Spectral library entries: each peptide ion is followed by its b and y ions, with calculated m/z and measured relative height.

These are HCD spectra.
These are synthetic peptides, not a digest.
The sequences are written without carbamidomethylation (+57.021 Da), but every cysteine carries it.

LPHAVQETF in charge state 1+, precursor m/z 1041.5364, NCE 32
267.1339  0.08 <y2>
348.2030  0.63 <b3>
419.2401  1.00 <b4>
518.3085  0.76 <b5>
646.3671  0.34 <b6>
775.4097  0.36 <b7>
831.3995  0.91 <y7>
876.4574  0.22 <b8>
928.4523  0.35 <y8>

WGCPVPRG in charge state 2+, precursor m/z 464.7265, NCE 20
232.1404  0.01 <y2>
244.1080  0.08 <b2>
263.1608  0.01 <y5^2>
329.1932  0.10 <y3>
343.1761  0.38 <y6^2>
371.6869  0.01 <y7^2>
404.1387  0.50 <b3>
427.2105  0.01 <b7^2>
428.2616  0.02 <y4>
501.1915  0.01 <b4>
525.3143  1.00 <y5>
600.2599  0.04 <b5>
685.3450  0.12 <y6>
697.3126  0.01 <b6>
742.3665  0.18 <y7>

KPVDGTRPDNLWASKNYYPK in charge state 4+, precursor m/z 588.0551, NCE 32
147.1128  0.19 <y1>
226.1550  0.28 <b2>
244.1656  0.91 <y2>
325.2234  0.04 <b3>
406.7187  0.06 <y6^2>
407.2289  0.13 <y3>
440.2504  0.07 <b4>
450.2347  0.14 <y7^2>
483.7538  0.10 <b9^2>
484.2528  0.04 <b13^3>
485.7533  0.11 <y8^2>
540.7753  0.18 <b10^2>
570.2922  0.13 <y4>
578.7929  0.10 <y9^2>
597.3173  0.46 <b11^2>
598.3195  0.13 <b6>
637.3234  0.18 <y16^3>
648.3305  0.10 <b17^3>
675.6656  0.16 <y17^3>
684.3351  0.25 <y5>
690.3569  0.14 <b12^2>
692.3564  0.03 <y11^2>
702.6849  0.04 <b18^3>
708.6885  0.19 <y18^3>
725.8755  0.26 <b13^2>
735.0359  0.04 <b19^3>
741.0394  1.00 <y19^3>
769.3915  0.14 <b14^2>
798.3963  0.04 <y13^2>
812.4301  0.10 <y6>
833.4390  0.04 <b15^2>
899.4622  0.27 <y7>
955.4814  0.07 <y16^2>
970.4993  0.31 <y8>
1012.9949  0.22 <y17^2>
1062.5291  0.09 <y18^2>
1156.5786  0.09 <y9>
1193.6273  0.04 <b11>